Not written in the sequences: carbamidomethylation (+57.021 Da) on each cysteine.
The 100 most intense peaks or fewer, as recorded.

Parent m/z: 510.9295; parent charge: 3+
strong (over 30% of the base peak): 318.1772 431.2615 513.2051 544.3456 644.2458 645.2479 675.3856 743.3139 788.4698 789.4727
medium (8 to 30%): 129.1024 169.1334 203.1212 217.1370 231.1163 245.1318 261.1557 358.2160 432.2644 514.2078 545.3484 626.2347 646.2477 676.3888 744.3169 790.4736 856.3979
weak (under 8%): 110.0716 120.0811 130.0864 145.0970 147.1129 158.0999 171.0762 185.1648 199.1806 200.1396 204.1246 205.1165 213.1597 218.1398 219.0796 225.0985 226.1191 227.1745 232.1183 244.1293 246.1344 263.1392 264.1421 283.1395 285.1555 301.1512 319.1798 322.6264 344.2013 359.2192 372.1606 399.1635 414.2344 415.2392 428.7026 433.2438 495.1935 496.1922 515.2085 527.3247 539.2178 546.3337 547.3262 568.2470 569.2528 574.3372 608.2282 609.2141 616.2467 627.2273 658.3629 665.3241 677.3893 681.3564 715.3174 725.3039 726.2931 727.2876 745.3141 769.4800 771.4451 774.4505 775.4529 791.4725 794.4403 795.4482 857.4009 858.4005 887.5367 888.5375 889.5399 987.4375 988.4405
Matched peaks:
147.1129 y1
261.1557 y2
318.1772 y3
431.2615 y4
544.3456 y5
675.3856 y6
788.4698 y7
887.5367 y8
225.0985 b2
399.1635 b4
513.2051 b5
644.2458 b6
322.6264 b6^2
743.3139 b7
372.1606 b7^2
856.3979 b8
428.7026 b8^2
987.4375 b9
129.1024 y1-18
130.0864 y1-17
244.1293 y2-17
301.1512 y3-17
414.2344 y4-17
658.3629 y6-17
771.4451 y7-17
495.1935 b5-18
626.2347 b6-18
725.3039 b7-18
726.2931 b7-17
616.2467 a6
715.3174 a7
185.1648 int. VI-28
199.1806 int. LI-28
203.1212 int. MV-28
213.1597 int. VI
217.1370 int. IM-28
227.1745 int. LI
231.1163 int. MV
245.1318 int. IM
285.1555 int. IGN
344.2013 int. MVI
358.2160 int. IML
415.2392 int. MLIG
110.0716 imm H
204.1246 int. MV-28 iso1
218.1398 int. IM-28 iso1
232.1183 int. MV iso1
246.1344 int. IM iso1
319.1798 y3 iso1
359.2192 int. IML iso1
432.2644 y4 iso1
496.1922 b5-18 iso1
514.2078 b5 iso1
515.2085 b5 iso2
545.3484 y5 iso1
645.2479 b6 iso1
646.2477 b6 iso2
676.3888 y6 iso1
677.3893 y6 iso2
744.3169 b7 iso1
745.3141 b7 iso2
789.4727 y7 iso1
790.4736 y7 iso2
791.4725 y7 iso3
857.4009 b8 iso1
858.4005 b8 iso2
888.5375 y8 iso1
889.5399 y8 iso2
988.4405 b9 iso1
Sequence: HSSSNMVIMLIGNK (confidence 99%)
Elemental formula: C64H111N19O20S2
Precursor error: -1.8 ppm
Source protein: Ras-related protein Rab-2B (RAB2B, Q8WUD1)
Observed mass: 1529.767 Da

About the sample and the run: The sample under study is from Homo sapiens. Fragmented using HCD.